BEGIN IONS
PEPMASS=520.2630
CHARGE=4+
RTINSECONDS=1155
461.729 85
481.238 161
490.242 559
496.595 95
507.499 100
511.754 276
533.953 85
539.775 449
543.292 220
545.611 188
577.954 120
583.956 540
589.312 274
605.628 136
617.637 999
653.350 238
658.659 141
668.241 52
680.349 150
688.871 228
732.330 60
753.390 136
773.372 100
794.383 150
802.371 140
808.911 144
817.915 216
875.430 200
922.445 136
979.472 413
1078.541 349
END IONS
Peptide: NLTDEEAKVVGGANHSHATK (prob. 99%)
Molecular formula: C86H140N28O32
Calculated mass: 2077.0188 Da
Mass error: +1.9 ppm
Share of listed intensity explained: 82%
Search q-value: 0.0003
Neutral mass: 2077.023 Da
Matched peaks: {"617.64": "y18 3+", "490.24": "y10 2+", "583.96": "y17 3+", "539.78": "y11 2+", "979.47": "y10", "1078.54": "y11", "589.31": "y12 2+", "653.35": "y13 2+", "688.87": "y14 2+", "543.29": "y5", "817.92": "y16 2+", "875.43": "y17 2+", "545.61": "y16 3+", "481.24": "y10-H2O 2+", "794.38": "y7", "680.35": "y6", "808.91": "y16-H2O 2+", "753.39": "y15 2+", "922.45": "y9", "461.73": "y9 2+"}

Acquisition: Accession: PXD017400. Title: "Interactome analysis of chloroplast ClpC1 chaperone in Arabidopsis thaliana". Sampled organism(s): Arabidopsis thaliana. The protease here was trypsin. Instrument for these spectra: Q Exactive.